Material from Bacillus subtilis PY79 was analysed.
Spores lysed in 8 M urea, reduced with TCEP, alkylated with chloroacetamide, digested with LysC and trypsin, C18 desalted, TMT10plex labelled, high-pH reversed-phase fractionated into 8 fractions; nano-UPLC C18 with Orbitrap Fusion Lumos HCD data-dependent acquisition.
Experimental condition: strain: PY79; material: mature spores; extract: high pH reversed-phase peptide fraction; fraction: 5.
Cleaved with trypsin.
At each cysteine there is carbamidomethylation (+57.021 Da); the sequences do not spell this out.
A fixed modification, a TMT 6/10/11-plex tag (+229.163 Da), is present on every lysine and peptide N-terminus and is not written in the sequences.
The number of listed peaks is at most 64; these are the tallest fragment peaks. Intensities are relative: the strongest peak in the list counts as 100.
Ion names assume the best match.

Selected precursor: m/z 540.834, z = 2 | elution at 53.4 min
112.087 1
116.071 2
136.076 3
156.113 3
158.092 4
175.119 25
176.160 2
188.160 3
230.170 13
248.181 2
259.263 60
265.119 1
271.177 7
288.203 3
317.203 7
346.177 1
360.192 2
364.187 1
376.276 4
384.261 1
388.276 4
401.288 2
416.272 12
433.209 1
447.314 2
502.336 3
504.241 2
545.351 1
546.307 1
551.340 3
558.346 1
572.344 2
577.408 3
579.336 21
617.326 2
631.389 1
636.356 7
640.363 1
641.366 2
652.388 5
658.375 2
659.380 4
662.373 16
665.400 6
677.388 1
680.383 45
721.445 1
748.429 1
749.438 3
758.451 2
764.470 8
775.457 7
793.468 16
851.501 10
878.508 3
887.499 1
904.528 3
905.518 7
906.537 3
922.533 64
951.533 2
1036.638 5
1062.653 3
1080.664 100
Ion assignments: 112.087 (imm R-NH3); 136.076 (imm Y); 158.092 (y1-NH3); 175.119 (y1); 230.170 (tag ion); 271.177 (y2-NH3); 288.203 (y2); 317.203 (b1); 346.177 (internal VYT-H2O); 364.187 (internal VYT); 384.261 (y3-NH3); 388.276 (a2); 401.288 (y3); 416.272 (b2); 502.336 (y4); 551.340 (a3); 579.336 (b3); 652.388 (a4); 662.373 (b4-H2O); 665.400 (y5); 680.383 (b4); 764.470 (y6); 775.457 (b5-H2O); 793.468 (b5); 1080.664 (p)
Best match: SVYTILR, 99%
PTMs: only the fixed ones | Protein's organism: Bacillus subtilis | Order not fixed by the main ion series: none